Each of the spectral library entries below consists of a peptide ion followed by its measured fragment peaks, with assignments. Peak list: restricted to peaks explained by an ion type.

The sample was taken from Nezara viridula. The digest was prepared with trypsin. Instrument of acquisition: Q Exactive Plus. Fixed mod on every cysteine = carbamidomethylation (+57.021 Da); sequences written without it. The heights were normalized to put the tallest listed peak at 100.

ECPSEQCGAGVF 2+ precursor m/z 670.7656
(101.071; 8) immonium Q
(102.055; 6) a1
(120.081; 70) immonium F
(129.066; 26) GA internal
(129.102; 79) GV-CO internal
(157.097; 17) GV internal
(166.086; 100) y1
(265.155; 17) y2
(272.070; 26) b2-H2O
(289.096; 5) QC internal
(290.080; 40) b2
(296.126; 9) PSE-H2O internal
(314.135; 18) PSE internal
(346.119; 7) QCG internal
(442.194; 35) PSEQ internal
(474.171; 8) b4
(585.196; 7) b5-H2O
(602.226; 19) PSEQC internal
(603.212; 9) b5
(713.264; 6) b6-H2O
(731.270; 18) b6
(873.279; 6) b7-H2O
(891.294; 16) b7
(948.316; 16) b8
(1001.336; 6) b9-H2O
(1019.349; 9) b9
(1058.359; 18) b10-H2O
(1076.378; 56) b10
How sure: very strong

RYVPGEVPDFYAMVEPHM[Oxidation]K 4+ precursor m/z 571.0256
(264.633; 4) y4²⁺
(284.124; 10) PGE internal
(294.146; 7) y2
(360.155; 18) PDF internal
(391.245; 6) a3
(419.240; 23) b3
(431.205; 5) y3
(464.260; 10) y4-CH4SO
(494.227; 6) y12³⁺
(494.557; 6) y12³⁺ isotope
(516.290; 7) b4
(523.217; 6) PDFY internal
(528.258; 29) y4
(573.313; 16) b5
(594.254; 13) PDFYA internal
(639.293; 6) y5-H2O
(657.299; 8) y5
(674.361; 16) a6
(702.355; 100) b6
(725.294; 9) PDFYAM internal
(740.833; 12) y12²⁺
(756.370; 10) y6
(773.429; 11) a7
(801.425; 17) b7
(823.412; 4) y7-CH4SO
(887.412; 9) y7
(894.451; 8) y8-CH4SO
(958.445; 11) y8
(1121.509; 5) y9
How sure: very strong

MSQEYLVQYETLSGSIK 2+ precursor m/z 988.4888
(136.075; 13) immonium Y
(147.113; 3) y1
(216.098; 16) SQ internal
(219.079; 6) b2
(258.108; 22) QE internal
(260.196; 6) y2
(277.155; 6) YL internal
(293.113; 11) EY internal
(327.129; 6) SQE-H2O internal
(329.127; 19) b3-H2O
(345.139; 21) SQE internal
(347.137; 15) b3
(388.187; 6) EYL-H2O internal
(404.249; 19) y4
(406.198; 12) EYL internal
(421.171; 17) QEY internal
(448.185; 7) a4
(458.169; 6) b4-H2O
(476.180; 35) b4
(491.281; 41) y5
(508.201; 11) SQEY internal
(604.366; 15) y6
(611.248; 10) a5
(639.241; 26) b5
(705.414; 28) y7
(724.332; 5) a6
(734.310; 11) b6-H2O
(752.325; 18) b6
(833.384; 4) b7-H2O
(851.389; 11) b7
(979.478; 7) parent-H2O²⁺
(997.518; 70) y9
(1107.573; 17) y10-H2O
(1108.558; 34) y10-NH3
(1125.578; 96) y10
(1224.646; 100) y11
(1319.721; 6) y12-H2O
(1337.730; 66) y12
(1500.785; 41) y13
(1629.845; 21) y14
How sure: very strong

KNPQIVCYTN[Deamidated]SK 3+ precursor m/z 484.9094
(129.102; 81) y1-H2O
(130.086; 68) y1-NH3
(133.043; 19) immonium C(cam)
(136.076; 17) immonium Y
(147.113; 100) y1
(226.118; 17) b2-NH3
(234.145; 45) y2
(234.632; 5) b4²⁺
(243.145; 5) b2
(339.201; 19) PQI internal
(349.172; 22) y3
(387.161; 7) y6²⁺
(438.271; 6) PQIV internal
(450.219; 21) y4
(453.243; 5) NPQI internal
(468.257; 47) b4
(540.175; 13) CYTN[Deamidated] internal
(564.313; 18) b5-NH3
(581.340; 56) b5
(613.282; 20) y5
(680.406; 8) b6
(755.308; 21) y6-H2O
(773.312; 45) y6
(872.375; 8) y7
How sure: very strong

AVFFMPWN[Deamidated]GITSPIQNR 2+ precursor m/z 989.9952
(143.118; 4) a2
(171.112; 7) b2
(267.147; 6) FF-CO internal
(284.138; 8) PW internal
(295.142; 13) FF internal
(318.181; 43) b3
(417.215; 4) y3
(426.181; 4) FFM internal
(437.252; 19) a4
(465.247; 27) b4
(627.356; 16) y5
(692.352; 37) y12²⁺
(714.382; 7) y6
(815.431; 15) y7
(985.536; 40) y9
(1100.566; 50) y10
(1286.664; 8) y11
(1365.691; 6) y12-H2O
(1383.698; 100) y12
(1514.732; 16) y13
How sure: very strong